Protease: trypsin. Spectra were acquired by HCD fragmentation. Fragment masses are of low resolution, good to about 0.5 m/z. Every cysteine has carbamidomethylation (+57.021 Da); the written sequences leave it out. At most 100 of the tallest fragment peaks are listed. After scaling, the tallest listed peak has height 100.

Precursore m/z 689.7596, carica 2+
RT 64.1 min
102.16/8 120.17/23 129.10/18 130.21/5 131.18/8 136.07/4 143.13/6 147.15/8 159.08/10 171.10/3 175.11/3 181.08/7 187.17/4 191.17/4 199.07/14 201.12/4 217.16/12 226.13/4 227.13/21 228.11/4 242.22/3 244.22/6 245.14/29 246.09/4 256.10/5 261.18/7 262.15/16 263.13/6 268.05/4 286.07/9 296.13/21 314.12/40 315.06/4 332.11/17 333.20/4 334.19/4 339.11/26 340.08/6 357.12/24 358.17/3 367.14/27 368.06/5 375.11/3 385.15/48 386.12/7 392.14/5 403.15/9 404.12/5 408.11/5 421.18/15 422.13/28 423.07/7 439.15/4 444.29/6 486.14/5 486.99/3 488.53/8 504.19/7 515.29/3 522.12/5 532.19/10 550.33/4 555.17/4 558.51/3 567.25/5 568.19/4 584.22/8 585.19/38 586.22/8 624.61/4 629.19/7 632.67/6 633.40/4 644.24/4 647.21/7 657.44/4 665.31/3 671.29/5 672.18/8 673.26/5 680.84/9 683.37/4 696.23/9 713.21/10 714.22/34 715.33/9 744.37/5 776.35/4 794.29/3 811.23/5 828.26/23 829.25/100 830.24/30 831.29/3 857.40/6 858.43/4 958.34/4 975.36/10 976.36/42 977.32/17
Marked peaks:
| m/z | ion |
|---|---|
| 147.15 | y1+ |
| 262.15 | y2+ |
| 422.13 | y3+ |
| 585.19 | y4+ |
| 714.22 | y5+ |
| 829.25 | y6+ |
| 976.36 | y7+ |
| 332.11 | b3+ |
| 403.15 | b4+ |
| 550.33 | b5+ |
| 665.31 | b6+ |
| 794.29 | b7+ |
| 129.10 | y1-H2O+ |
| 567.25 | y4-H2O+ |
| 696.23 | y5-H2O+ |
| 811.23 | y6-H2O+ |
| 958.34 | y7-H2O+ |
| 227.13 | b2-H2O+ |
| 314.12 | b3-H2O+ |
| 385.15 | b4-H2O+ |
| 532.19 | b5-H2O+ |
| 647.21 | b6-H2O+ |
| 776.35 | b7-H2O+ |
| 217.16 | a2+ |
| 375.11 | a4+ |
| 245.14 | b2+ or y2-NH3+ |
| 680.84 | prec-H2O++ |
| 120.17 | imm. F |
| 136.07 | imm. Y |
| 423.07 | y3+ isotope |
| 586.22 | y4+ isotope |
| 715.33 | y5+ isotope |
| 830.24 | y6+ isotope |
| 977.32 | y7+ isotope |
Proposed peptides:
1. EDSAFDEYCN(+0.98)K (prob. 98%)
PTMs: deamidation on N10
Calculated mass: 1377.5031 Da
Share of listed intensity explained: 57%
Bonds covered: 8 of 10
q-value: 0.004
Measured neutral mass: 1377.505 Da
Stretches of unproven order: E1-S3